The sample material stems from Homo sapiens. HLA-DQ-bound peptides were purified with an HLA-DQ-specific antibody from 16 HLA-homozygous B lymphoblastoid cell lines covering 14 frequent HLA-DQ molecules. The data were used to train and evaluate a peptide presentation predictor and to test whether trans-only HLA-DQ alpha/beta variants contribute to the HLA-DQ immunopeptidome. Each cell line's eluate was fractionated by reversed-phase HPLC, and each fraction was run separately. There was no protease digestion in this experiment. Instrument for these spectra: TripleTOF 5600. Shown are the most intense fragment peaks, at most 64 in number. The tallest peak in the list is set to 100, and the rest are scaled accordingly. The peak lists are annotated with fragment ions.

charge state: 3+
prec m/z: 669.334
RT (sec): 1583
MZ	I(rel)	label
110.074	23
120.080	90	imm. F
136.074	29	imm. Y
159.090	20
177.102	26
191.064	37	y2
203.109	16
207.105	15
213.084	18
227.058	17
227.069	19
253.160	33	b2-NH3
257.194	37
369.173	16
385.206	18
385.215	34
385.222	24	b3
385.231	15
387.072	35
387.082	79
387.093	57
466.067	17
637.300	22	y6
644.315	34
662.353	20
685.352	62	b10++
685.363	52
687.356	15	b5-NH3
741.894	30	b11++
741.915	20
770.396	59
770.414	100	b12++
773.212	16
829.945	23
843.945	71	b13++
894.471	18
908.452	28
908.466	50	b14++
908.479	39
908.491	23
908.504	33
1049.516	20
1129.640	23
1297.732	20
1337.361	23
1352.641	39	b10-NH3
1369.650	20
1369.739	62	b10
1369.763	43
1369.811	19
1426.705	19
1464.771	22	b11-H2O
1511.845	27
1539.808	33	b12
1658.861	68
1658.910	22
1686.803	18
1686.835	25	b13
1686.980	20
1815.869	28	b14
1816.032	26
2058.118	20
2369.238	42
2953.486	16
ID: LRDYRKFFQDIGFEDG
Confidence in the match: fairly high
Close rivals: none
Modifications: none | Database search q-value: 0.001 | Protein: Lysosomal phospholipase A and acyltransferase (PLA2G15, Q8NCC3) | Protein positions: 292-307 | Species: Homo sapiens | Observed mass: 2004.980 Da